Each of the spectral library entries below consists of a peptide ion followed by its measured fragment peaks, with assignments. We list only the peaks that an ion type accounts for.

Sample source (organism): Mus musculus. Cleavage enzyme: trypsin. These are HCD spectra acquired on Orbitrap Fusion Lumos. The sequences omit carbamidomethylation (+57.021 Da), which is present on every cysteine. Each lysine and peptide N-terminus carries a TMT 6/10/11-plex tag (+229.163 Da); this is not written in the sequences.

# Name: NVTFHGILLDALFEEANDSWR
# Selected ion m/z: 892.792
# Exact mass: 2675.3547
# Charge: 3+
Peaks
m/z: 120.081 | int: 20 | ion: Imm-F
m/z: 159.092 | int: 16 | ion: Imm-W
m/z: 175.119 | int: 26 | ion: y1
m/z: 195.087 | int: 6 | ion: HG internal
m/z: 201.123 | int: 7 | ion: VT internal
m/z: 229.118 | int: 7 | ion: LD internal
m/z: 230.170 | int: 34 | ion: whole tag
m/z: 414.732 | int: 41 | ion: b5++
m/z: 443.242 | int: 100 | ion: b6++
m/z: 443.279 | int: 6 | ion: b2
m/z: 448.230 | int: 24 | ion: y3
m/z: 499.785 | int: 44 | ion: b7++
m/z: 544.329 | int: 17 | ion: b3
m/z: 556.327 | int: 16 | ion: b8++
m/z: 663.401 | int: 8 | ion: a4
m/z: 670.382 | int: 27 | ion: b10++
m/z: 673.388 | int: 9 | ion: b4-H2O
m/z: 691.397 | int: 68 | ion: b4
m/z: 705.901 | int: 8 | ion: b11++
m/z: 748.338 | int: 13 | ion: y6
m/z: 800.464 | int: 8 | ion: a5
m/z: 828.456 | int: 10 | ion: b5
m/z: 877.378 | int: 12 | ion: y7
m/z: 885.480 | int: 10 | ion: b6
m/z: 1006.420 | int: 13 | ion: y8
m/z: 1153.489 | int: 33 | ion: y9
m/z: 1266.573 | int: 13 | ion: y10
m/z: 1337.609 | int: 24 | ion: y11
m/z: 1452.637 | int: 20 | ion: y12
m/z: 1565.722 | int: 17 | ion: y13
m/z: 1678.807 | int: 9 | ion: y14
m/z: 1848.922 | int: 5 | ion: y16
END
How sure: 0.99